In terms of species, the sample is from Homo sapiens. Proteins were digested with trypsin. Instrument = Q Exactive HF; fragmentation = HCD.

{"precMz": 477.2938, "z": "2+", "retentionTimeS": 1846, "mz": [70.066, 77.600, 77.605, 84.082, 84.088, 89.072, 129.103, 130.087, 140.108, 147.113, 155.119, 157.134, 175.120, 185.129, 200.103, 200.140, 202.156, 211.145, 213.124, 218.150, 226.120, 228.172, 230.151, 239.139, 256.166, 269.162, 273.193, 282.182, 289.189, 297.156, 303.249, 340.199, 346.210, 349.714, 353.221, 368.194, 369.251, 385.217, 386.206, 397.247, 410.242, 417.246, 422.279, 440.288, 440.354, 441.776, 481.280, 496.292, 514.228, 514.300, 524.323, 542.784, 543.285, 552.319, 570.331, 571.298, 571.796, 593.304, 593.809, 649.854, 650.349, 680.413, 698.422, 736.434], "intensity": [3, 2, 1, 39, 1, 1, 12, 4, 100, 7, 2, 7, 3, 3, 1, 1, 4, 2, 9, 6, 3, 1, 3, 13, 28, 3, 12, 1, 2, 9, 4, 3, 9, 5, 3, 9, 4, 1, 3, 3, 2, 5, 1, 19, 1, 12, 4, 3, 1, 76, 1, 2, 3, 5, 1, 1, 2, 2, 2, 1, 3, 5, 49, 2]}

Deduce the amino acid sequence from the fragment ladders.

The precursor sits at m/z 477.2938 with charge 2+, so the neutral mass is 952.573 Da.

y series, reading in from the C-terminus, initial value water plus a proton (19.018):
y1 147.113: +128.095 = K
y2 218.150: +71.037 = A
y3 289.189: +71.039 = A
y4 346.210: +57.021 = G
y5 417.246: +71.036 = A
y6 514.300: +97.054 = P
y(n) 698.422: +184.122 = a gap consistent with A + L/I
What is left from the last y ion to MH+: 255.16 = a gap consistent with R + V

b series, read from the N-terminus, beginning at a proton (1.007):
b2 256.166: +255.159 = a gap consistent with R + V
b(n) 440.288: +184.122 = a gap consistent with A + L/I
b(n) 736.434: +296.146 = an unassigned stretch
MH+ minus water minus the last b ion: 199.14 = a gap consistent with A + K

These singly charged ions give only part of the sequence: {255.159}{184.122}PAGAAK.

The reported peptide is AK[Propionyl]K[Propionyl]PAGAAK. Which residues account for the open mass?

255.159: AK[Propionyl], 255.158 by calculation
184.122: K[Propionyl], 184.121 by calculation
The whole peptide comes to 952.571 Da, against 952.573 measured.

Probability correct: 90%
Identified fragments: 514.30 -> y6, 698.42 -> y7, 84.08 -> Imm-K-17, 256.17 -> b2, 440.29 -> b3, 239.14 -> b2-17, 129.10 -> y1-18, 441.78 -> y8^2, 368.19 -> int(PAGAA), 346.21 -> y4, 297.16 -> int(PAGA), 147.11 -> y1, 218.15 -> y2, 417.25 -> y5, 349.71 -> y7^2, 369.25 -> int(K[Propionyl]K[Propionyl]), 130.09 -> y1-17, 226.12 -> int(PAG), 70.07 -> Imm-P, 353.22 -> int(K[Propionyl]PA), 289.19 -> y3, 736.43 -> b7, 410.24 -> int(K[Propionyl]PAG), 282.18 -> int(K[Propionyl]P), 228.17 -> a2, 200.10 -> int(AGA), 200.14 -> y2-18, 422.28 -> b3-18